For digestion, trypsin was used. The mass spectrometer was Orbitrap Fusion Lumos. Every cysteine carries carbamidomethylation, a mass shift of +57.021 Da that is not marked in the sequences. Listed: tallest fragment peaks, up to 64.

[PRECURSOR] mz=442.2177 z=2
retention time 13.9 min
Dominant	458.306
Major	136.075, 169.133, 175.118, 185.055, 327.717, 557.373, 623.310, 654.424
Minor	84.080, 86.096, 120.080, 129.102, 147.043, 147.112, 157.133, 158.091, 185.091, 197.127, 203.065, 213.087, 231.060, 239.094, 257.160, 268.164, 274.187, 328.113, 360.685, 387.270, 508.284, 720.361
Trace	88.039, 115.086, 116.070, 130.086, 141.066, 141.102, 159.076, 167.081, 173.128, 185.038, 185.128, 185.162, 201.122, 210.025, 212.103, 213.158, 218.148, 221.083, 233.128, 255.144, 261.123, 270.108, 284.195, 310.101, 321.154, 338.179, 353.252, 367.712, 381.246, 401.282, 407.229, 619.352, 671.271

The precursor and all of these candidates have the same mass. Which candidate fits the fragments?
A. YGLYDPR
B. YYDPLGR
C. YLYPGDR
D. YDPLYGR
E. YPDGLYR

E; YPDGLYR. Tally of matched b and y ions: 3 for A, 3 for B, 3 for C, 4 for D and 7 for E.

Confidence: 98%
Identified fragments:
86.096  L/I immonium
88.039  D immonium
136.075  Y immonium
158.091  y1-NH3
175.118  y1
233.128  a2
261.123  b2
270.108  int PDG
321.154  y2-NH3
338.179  y2
360.685  y6^2
508.284  y4
623.310  y5
720.361  y6